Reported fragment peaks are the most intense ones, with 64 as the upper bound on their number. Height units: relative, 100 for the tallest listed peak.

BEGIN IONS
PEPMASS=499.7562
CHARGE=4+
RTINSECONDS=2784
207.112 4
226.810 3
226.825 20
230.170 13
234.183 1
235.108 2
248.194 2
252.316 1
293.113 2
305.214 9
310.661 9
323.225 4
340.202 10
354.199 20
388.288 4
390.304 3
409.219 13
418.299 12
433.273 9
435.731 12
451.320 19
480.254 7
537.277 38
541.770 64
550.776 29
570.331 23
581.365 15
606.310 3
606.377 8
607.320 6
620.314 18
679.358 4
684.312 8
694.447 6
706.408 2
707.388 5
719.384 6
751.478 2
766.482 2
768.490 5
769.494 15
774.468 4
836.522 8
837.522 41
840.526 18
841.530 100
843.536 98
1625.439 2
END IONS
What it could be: {"(tmtpro)-QHHYETIVM(ox)GASFR": 0.99}
Mods: a TMTpro tag on the N-terminus and oxidation on M9; Chemical formula: C82[13C]7H135N23[15N]2O25S; Precursor error: -0.0 ppm; Share of listed intensity explained: 37%; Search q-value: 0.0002; Precursor neutral mass: 1994.996 Da; Order taken from the database: E5-T6, S12-R14
Peaks accounted for:
305.214,whole tag
354.199,b3^2
409.219,y3
433.273,b1
435.731,b4^2
480.254,y4
537.277,y5
541.770,b6-H2O^2
550.776,b6^2
570.331,b2
607.320,b7^2
620.314,y6-CH4SO
684.312,y6
707.388,b3
719.384,y7-CH4SO

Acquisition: Digestion enzyme: trypsin. Note that the instrument was Orbitrap Fusion Lumos.